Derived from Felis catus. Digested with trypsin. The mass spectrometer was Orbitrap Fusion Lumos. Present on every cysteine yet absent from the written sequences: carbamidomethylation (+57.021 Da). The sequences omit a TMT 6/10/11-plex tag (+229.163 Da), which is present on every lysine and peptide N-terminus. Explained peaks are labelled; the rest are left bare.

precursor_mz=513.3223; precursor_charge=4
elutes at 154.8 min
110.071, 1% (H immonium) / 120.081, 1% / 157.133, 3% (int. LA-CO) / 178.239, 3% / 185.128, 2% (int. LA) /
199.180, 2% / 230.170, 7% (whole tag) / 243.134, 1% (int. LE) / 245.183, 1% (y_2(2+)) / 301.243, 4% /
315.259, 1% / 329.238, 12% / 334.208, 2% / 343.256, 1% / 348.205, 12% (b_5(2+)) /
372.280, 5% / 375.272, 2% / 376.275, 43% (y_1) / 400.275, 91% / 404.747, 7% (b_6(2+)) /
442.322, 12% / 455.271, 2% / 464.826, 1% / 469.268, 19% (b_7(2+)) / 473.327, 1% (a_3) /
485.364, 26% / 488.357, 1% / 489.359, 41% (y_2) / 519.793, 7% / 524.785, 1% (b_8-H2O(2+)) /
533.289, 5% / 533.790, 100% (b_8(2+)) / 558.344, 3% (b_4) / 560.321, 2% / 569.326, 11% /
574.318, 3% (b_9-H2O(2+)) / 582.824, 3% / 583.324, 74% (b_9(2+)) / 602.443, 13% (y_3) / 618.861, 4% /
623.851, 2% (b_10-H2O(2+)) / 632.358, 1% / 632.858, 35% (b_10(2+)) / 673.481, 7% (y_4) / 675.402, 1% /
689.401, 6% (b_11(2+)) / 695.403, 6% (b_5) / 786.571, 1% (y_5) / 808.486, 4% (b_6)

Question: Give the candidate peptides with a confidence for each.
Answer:
1. ALSGHLEEVVLALLK 99%

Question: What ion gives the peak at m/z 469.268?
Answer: That peak, m/z 469.268, is b_7(2+): the first 7 residues (ALSGHLE), charge 2+.

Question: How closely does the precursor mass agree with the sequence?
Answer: The error is -0.1 ppm, given a calculated m/z of 513.3224.

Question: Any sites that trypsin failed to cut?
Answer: None.

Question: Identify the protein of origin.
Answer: Annexin (ANXA1, A0ABI7YAP7), residues 118 to 132 (other genes whose proteins hold it: 1).